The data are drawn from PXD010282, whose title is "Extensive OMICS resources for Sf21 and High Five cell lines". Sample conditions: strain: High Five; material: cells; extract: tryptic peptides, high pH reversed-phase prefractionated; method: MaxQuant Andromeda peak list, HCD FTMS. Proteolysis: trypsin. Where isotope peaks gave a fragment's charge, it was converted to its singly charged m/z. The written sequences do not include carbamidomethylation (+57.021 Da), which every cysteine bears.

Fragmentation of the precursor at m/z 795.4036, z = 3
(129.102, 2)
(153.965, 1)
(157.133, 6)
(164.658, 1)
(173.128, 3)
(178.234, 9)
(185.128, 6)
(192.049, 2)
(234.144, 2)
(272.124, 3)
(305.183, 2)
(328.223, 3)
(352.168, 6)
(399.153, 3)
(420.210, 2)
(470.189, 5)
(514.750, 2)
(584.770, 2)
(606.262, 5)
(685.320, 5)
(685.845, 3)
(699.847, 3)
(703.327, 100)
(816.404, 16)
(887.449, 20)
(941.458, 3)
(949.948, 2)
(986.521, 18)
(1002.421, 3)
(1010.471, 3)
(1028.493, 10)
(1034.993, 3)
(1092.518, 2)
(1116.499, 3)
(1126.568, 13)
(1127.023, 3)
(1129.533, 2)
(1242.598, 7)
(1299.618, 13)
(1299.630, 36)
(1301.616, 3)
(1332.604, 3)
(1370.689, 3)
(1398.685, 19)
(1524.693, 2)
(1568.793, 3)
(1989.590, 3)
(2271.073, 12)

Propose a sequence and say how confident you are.
LALEDRENSVDGVVAIPGEDASK
Est. probability: 99%

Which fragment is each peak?
129.102 -> y1-H2O, 157.133 -> a2, 185.128 -> b2, 234.144 -> y2, 272.124 -> internal VDG, 305.183 -> y3, 352.168 -> y7 2+, 399.153 -> internal PGED, 420.210 -> y4, 470.189 -> internal PGEDA, 514.750 -> b9 2+, 606.262 -> y6, 685.320 -> y7-H2O, 699.847 -> b13 2+, 703.327 -> y7, 816.404 -> y8, 887.449 -> y9, 941.458 -> b8, 986.521 -> y10, 1028.493 -> b9, 1034.993 -> y20-H2O 2+, 1242.598 -> b11, 1299.618 -> b12, 1370.689 -> a13, 1398.685 -> b13, 1568.793 -> b15, 2271.073 -> y22

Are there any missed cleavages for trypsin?
Total missed: 1 (after R6).

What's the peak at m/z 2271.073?
The peak at m/z 2271.073 is assigned to y22, which represents the last 22 residues (ALEDRENSVDGVVAIPGEDASK), charge 1+.

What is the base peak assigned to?
m/z: 703.327 | Ion: y7 | Description: the last 7 residues (PGEDASK), charge 1+